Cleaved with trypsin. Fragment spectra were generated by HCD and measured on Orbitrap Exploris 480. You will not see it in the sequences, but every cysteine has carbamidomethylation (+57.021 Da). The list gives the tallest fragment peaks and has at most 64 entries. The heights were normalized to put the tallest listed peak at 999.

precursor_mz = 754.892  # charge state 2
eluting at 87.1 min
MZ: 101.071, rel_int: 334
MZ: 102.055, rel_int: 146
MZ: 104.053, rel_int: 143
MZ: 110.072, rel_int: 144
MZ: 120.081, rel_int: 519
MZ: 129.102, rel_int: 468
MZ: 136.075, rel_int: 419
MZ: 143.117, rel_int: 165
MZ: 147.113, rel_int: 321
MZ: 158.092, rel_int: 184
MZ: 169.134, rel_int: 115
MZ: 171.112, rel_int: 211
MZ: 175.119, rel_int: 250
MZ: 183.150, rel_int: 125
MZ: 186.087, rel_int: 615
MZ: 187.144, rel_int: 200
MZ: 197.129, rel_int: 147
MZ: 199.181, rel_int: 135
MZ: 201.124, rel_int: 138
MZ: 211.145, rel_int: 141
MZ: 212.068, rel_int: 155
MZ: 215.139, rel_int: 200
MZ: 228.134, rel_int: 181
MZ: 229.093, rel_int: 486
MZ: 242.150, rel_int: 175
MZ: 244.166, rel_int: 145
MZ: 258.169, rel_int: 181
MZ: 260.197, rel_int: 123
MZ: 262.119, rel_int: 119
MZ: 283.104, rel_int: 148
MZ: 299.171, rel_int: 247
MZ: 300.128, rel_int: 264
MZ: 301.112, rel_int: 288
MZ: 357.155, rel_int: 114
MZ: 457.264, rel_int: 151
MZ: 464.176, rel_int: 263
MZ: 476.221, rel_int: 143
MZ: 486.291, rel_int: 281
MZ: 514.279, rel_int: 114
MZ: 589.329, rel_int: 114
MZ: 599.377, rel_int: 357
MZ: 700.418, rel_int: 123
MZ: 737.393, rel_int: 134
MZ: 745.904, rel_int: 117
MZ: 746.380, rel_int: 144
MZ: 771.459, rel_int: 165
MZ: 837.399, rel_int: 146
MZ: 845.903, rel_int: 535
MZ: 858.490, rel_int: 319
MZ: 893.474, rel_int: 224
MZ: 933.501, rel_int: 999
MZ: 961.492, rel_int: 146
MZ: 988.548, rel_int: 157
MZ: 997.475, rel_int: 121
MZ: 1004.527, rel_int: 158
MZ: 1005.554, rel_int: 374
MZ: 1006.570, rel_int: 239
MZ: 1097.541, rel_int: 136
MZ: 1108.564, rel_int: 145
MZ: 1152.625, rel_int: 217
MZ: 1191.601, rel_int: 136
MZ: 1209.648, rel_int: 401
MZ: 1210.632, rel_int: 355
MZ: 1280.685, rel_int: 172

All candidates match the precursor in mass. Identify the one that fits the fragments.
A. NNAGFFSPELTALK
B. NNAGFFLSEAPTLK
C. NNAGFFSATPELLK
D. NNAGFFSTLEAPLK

NNAGFFSATPELLK, choice C. b and y ion matches: 11 for A, 10 for B, 13 for C and 11 for D.

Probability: 99%
Interpreted peaks:
147.113: y1
260.197: y2
599.377: y5
700.418: y6
771.459: y7
858.490: y8
1005.554: y9
1152.625: y10
1209.648: y11
1280.685: y12
229.093: b2
300.128: b3
357.155: b4
129.102: y1-18
988.548: y9-17
212.068: b2-17
283.104: b3-17
746.380: prec-17^2
102.055: Imm-E
120.081: Imm-F